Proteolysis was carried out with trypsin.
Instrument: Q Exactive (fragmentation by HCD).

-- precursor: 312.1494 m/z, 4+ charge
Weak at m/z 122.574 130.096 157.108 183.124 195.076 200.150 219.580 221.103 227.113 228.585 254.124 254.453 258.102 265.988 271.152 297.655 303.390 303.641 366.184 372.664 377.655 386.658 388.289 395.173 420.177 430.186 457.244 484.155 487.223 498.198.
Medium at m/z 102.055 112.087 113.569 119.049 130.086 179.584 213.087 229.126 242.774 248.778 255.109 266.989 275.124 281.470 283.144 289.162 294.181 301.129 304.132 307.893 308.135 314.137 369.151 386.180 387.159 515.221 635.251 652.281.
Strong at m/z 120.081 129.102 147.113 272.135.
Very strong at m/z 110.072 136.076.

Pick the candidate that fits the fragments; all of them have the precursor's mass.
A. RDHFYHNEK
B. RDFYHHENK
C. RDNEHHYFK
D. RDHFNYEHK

Choose C, RDNEHHYFK.

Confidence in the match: 99%
What each peak is:
mz,ion
147.113,y1
294.181,y2
457.244,y3
229.126,y3++
297.655,y4++
366.184,y5++
272.135,b2
386.180,b3
515.221,b4
652.281,b5
395.173,b6++
129.102,y1-H2O
130.086,y1-NH3
254.124,b2-H2O
255.109,b2-NH3
369.151,b3-NH3
498.198,b4-NH3
635.251,b5-NH3
386.658,b6-NH3++
487.223,a4
307.893,prec-NH3++++
275.124,int. HH
301.129,int. HY
102.055,imm. E
110.072,imm. H
112.087,imm. R-NH3
120.081,imm. F
136.076,imm. Y